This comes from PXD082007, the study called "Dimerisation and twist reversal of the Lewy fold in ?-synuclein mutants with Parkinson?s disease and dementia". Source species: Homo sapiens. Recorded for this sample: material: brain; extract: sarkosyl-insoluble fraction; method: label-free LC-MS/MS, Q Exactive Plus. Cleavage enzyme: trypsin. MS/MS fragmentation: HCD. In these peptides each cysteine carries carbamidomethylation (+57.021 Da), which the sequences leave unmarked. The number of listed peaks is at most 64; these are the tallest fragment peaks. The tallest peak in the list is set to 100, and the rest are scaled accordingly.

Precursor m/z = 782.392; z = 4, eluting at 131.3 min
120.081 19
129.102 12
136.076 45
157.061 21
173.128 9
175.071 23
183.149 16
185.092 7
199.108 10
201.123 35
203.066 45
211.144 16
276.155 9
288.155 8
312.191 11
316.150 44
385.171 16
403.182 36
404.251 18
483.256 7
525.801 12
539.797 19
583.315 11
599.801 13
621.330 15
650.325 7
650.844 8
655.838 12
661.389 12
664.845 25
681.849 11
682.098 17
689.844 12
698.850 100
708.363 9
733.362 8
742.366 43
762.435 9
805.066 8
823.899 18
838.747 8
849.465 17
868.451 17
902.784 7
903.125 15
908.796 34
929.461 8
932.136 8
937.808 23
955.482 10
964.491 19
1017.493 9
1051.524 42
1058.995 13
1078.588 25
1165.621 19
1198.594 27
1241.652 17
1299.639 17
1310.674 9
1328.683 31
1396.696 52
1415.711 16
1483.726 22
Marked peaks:
m/z 276.155: y2 +EK
m/z 404.251: y3 +K
m/z 661.389: y6 +SAV
m/z 762.435: y7 +T
m/z 849.465: y8 +S
m/z 964.491: y9 +D
m/z 1051.524: y10 +S
m/z 1198.594: y11 +F
m/z 599.801: y11^2
m/z 1299.639: y12 +T
m/z 650.325: y12^2
m/z 1396.696: y13 +P
m/z 698.850: y13^2
m/z 1483.726: y14 +S
m/z 742.366: y14^2
m/z 823.899: y15^2 +Y
m/z 805.066: y22^3
m/z 838.747: y23^3 +T
m/z 908.796: y25^3 +PL
m/z 937.808: y26^3 +S
m/z 203.066: b2 +SD
m/z 316.150: b3 +I
m/z 403.182: b4 +S
m/z 129.102: y1-H2O
m/z 689.844: y13-H2O^2
m/z 733.362: y14-H2O^2
m/z 385.171: b4-H2O
m/z 175.071: a2
m/z 288.155: a3
m/z 173.128: internal IS-CO
m/z 183.149: internal PL-CO
m/z 185.092: internal SP
m/z 199.108: internal TP
m/z 201.123: internal IS
m/z 211.144: internal PL
m/z 312.191: internal PLT
m/z 120.081: imm(F)
m/z 136.076: imm(Y)
Call: SDISPLTPRESSPLYSPTFSDSTSAVKEK
Reliability: firm
Other possibilities: none found
Calculated mass: 3125.5405 Da; Bond coverage: 17 of 28; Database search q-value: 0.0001; Protein: Microtubule-associated protein 1B (MAP1B, P46821)